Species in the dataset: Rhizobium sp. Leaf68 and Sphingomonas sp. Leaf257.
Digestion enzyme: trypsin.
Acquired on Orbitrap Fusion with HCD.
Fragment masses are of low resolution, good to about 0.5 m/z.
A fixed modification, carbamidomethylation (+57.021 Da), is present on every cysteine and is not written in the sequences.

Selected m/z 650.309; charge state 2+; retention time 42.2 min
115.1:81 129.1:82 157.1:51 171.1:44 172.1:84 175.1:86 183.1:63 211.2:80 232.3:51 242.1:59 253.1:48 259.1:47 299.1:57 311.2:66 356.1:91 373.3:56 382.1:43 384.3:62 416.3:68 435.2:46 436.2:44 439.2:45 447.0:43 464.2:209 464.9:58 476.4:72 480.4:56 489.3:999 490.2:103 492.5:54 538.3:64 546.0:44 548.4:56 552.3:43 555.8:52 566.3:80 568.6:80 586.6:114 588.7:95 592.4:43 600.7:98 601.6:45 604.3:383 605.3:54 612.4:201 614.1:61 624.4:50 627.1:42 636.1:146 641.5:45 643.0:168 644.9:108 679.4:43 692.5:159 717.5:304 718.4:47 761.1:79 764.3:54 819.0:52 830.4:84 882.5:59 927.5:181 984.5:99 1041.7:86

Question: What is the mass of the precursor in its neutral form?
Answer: 1298.603 Da, from (m/z − 1.00728) × 2.

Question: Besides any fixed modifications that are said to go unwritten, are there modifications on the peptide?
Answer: Modifications to report: none.

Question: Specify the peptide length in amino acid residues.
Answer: Residues: 13.

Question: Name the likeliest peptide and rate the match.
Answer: GNSGGPLLDPCGR (near certain, 99%)

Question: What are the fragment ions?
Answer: 175.1 is y_1, 232.3 is y_2, 489.3 is y_4, 604.3 is y_5, 717.5 is y_6, 830.4 is y_7, 927.5 is y_8, 464.2 is y_8++, 984.5 is y_9, 1041.7 is y_10, 172.1 is b_2, 259.1 is b_3, 373.3 is b_5, 157.1 is y_1-H2O, 242.1 is b_3-NH3, 299.1 is b_4-NH3, 356.1 is b_5-NH3, 566.3 is b_7-NH3, 679.4 is b_8-NH3, 641.5 is parent-H2O++, 490.2 is y_4 isotope, 605.3 is y_5 isotope, 718.4 is y_6 isotope

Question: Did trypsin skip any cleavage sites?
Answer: None present.

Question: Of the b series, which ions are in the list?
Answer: b2, b3 and b5.